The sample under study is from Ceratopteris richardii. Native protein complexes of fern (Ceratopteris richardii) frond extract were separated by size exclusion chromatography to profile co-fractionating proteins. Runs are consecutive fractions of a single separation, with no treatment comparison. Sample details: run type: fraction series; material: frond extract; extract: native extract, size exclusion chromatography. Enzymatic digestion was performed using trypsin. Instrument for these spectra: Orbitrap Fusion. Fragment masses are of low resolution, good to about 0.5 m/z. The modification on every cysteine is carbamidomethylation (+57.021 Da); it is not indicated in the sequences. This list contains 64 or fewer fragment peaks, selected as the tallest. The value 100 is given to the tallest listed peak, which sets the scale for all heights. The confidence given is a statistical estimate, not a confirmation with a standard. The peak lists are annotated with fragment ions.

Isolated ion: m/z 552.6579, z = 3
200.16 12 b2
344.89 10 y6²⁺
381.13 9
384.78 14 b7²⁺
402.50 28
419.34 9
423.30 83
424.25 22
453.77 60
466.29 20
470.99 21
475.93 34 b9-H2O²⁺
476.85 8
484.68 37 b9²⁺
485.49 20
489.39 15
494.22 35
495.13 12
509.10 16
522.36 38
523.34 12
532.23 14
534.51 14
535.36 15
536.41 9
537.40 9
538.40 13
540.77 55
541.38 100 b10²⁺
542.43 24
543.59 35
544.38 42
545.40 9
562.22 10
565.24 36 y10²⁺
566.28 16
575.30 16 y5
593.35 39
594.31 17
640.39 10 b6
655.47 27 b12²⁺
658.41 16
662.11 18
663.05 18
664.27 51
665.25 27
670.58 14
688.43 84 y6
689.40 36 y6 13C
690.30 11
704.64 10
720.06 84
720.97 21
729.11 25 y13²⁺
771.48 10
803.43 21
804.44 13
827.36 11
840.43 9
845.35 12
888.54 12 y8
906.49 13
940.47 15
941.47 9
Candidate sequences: {"AKPETIQTVIEVVTK": "near certain"}
PTMs: none | Calculated mass: 1654.9505 Da | Explained intensity: 29% | Residues the ladder does not order: A1-K2, P3-T5, T8-V9, E11-V12, V13-K15